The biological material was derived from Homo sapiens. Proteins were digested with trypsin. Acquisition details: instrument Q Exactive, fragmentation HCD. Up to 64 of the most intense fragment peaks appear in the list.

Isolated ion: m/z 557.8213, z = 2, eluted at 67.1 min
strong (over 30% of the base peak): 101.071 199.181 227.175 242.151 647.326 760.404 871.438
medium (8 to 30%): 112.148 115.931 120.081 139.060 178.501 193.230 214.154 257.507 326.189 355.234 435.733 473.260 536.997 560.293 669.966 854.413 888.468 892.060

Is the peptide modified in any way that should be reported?
Yes, it is modified: a heavy SILAC label on K10.

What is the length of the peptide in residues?
The peptide is 10 residues long.

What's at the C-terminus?
Lysine (K)

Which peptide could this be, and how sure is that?
LLQISSFNGK[Label:13C(6)15N(2)]
Probability: 99%
Competing matches: none

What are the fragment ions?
[(326.189, "y3 +NGK[Label:13C(6)15N(2)]"), (473.260, "y4 +F"), (560.293, "y5 +S"), (647.326, "y6 +S"), (760.404, "y7 +I"), (888.468, "y8 +Q"), (227.175, "b2 +LL"), (355.234, "b3 +Q"), (871.438, "y8-NH3"), (435.733, "y8-H2O²⁺"), (199.181, "a2"), (214.154, "int LQ-CO"), (242.151, "int LQ"), (101.071, "Imm-Q"), (120.081, "Imm-F")]

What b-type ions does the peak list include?
b2 and b3.